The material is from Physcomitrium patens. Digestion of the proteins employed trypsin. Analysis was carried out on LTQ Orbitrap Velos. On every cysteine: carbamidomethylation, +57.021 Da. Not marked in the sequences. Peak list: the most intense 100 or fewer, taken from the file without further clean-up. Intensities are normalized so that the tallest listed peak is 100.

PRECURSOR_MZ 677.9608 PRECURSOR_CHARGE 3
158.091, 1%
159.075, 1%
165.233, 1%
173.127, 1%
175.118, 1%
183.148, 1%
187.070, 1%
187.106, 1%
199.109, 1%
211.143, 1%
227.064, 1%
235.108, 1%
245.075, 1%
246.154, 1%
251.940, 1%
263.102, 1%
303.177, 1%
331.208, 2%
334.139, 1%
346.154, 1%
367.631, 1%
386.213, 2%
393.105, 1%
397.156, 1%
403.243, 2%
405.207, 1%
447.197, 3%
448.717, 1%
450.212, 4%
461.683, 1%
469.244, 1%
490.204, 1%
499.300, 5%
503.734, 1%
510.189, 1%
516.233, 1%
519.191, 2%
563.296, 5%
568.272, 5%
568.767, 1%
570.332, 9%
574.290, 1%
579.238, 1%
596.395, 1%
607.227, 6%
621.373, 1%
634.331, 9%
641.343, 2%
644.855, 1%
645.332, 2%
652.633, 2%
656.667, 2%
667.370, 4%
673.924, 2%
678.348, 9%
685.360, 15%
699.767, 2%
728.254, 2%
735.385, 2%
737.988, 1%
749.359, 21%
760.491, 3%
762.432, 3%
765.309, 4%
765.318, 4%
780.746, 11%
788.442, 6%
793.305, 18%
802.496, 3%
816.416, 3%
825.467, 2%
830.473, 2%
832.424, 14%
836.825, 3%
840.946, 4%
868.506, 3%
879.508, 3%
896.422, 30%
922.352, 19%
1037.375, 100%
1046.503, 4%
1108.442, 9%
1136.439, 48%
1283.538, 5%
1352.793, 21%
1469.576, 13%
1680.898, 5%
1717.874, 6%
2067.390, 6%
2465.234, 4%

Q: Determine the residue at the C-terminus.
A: R (arginine).

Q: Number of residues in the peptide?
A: Number of residues: 17.

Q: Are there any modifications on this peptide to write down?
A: Yes. Reportable: cyclisation to pyroglutamate on the N-terminus and oxidation on M14.

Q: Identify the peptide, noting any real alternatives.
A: [-17.0265]-QPTHCWEDVFDAIM[+15.9949]GAR, 99%

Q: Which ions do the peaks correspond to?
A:
158.09	y1-NH3
159.08	internal DA-CO
175.12	y1
187.07	internal DA
199.11	internal PT
227.06	internal ED-H2O
235.11	internal FD-CO
245.08	internal ED
246.15	y2
263.10	internal FD
303.18	y3
334.14	internal FDA
386.21	y4-CH4SO
397.16	b6++
447.20	b4
448.72	y8++
450.21	y4
461.68	b7++
499.30	y5-CH4SO
510.19	b8-H2O++
519.19	b8++
563.30	y5
570.33	y6-CH4SO
607.23	b5
634.33	y6
685.36	y7-CH4SO
699.77	b11++
749.36	y7
765.31	a6
793.31	b6
832.42	y8-CH4SO
896.42	y8
922.35	b7
1037.38	b8
1108.44	a9
1136.44	b9
1469.58	b12

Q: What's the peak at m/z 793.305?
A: It is b6 at m/z 793.305: the first 6 residues (QPTHCW), charge 1+.

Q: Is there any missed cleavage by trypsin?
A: No missed cleavages.